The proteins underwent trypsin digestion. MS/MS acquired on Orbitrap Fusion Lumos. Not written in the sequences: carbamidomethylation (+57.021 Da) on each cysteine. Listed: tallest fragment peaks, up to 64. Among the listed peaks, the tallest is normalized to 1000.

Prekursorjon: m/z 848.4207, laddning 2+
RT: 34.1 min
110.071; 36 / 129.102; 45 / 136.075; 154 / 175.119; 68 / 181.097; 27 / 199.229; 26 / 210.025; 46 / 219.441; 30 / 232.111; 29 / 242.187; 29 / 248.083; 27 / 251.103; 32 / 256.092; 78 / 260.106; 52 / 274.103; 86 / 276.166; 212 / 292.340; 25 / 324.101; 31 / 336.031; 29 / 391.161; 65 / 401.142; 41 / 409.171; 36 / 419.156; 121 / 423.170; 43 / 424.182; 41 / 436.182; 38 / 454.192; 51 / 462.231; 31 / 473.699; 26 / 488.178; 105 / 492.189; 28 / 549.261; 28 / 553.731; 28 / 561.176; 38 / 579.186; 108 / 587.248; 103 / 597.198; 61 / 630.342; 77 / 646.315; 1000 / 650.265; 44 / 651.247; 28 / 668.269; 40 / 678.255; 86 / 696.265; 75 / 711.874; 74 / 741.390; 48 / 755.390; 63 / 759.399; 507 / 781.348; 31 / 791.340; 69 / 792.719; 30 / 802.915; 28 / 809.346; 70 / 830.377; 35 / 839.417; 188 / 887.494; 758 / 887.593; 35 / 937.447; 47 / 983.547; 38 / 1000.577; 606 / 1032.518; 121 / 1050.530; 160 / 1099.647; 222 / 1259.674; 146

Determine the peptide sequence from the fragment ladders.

The 2+ precursor ion, m/z 848.4207, has neutral mass 1694.827 Da.

From the C-terminus, the y series, with water plus one proton (19.018) as its origin:
y1 175.119: +156.101 = R
y2 276.166: +101.047 = T
y 462.231: +186.065 = tentatively W, or A + D, or E + G, order unknown
y 549.261: +87.030 = S
y 646.315: +97.054 = P
y 759.399: +113.084 = L/I
y 887.494: +128.095 = K
y 1000.577: +113.083 = L/I
y 1099.647: +99.070 = V
y 1259.674: +160.027 = C(+57.02)
Delta mass, final y ion to intact peptide (MH+): 436.16 = a gap, left open

Series: b; read from: N-terminus; start: a proton (1.007):
b 274.103: +273.096 = tentatively C(+57.02) + L/I, or S + W, order unknown
b 597.198: +323.095 = tentatively C(+57.02) + Y, order unknown
b 696.265: +99.067 = V
b 809.346: +113.081 = L/I
b 937.447: +128.101 = K
b 1050.530: +113.083 = L/I

Across the two ladders, b 274.103 to the complement of y 1259.674: 163.06 = Y

Result: [273.096 Da]YCVLKLPS[186.065 Da]TR, incomplete where a mass is shown. Read L as L or I.

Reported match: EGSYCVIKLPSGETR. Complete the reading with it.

EGS accounts for the 273.096 gap (calc. 273.096).
GE accounts for the 186.065 gap (calc. 186.064).
Its calculated mass is 1694.830 Da, and the precursor gives 1694.827.

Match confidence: confident, 99%
Assigned peaks:
136.075  immonium Y
175.119  y1
232.111  internal CV-CO
242.187  internal IK
251.103  internal SY
256.092  b3-H2O
260.106  internal CV
274.103  b3
276.166  y2
324.101  internal YC
419.156  b4-H2O
423.170  internal YCV
462.231  y4
549.261  y5
579.186  b5-H2O
597.198  b5
630.342  y11 2+
646.315  y6
668.269  a6
678.255  b6-H2O
696.265  b6
711.874  y12 2+
741.390  y7-H2O
755.390  y13 2+
759.399  y7
791.340  b7-H2O
809.346  b7
839.417  precursor-H2O 2+
887.494  y8
937.447  b8
983.547  y9-NH3
1000.577  y9
1032.518  b9-H2O
1050.530  b9
1099.647  y10
1259.674  y11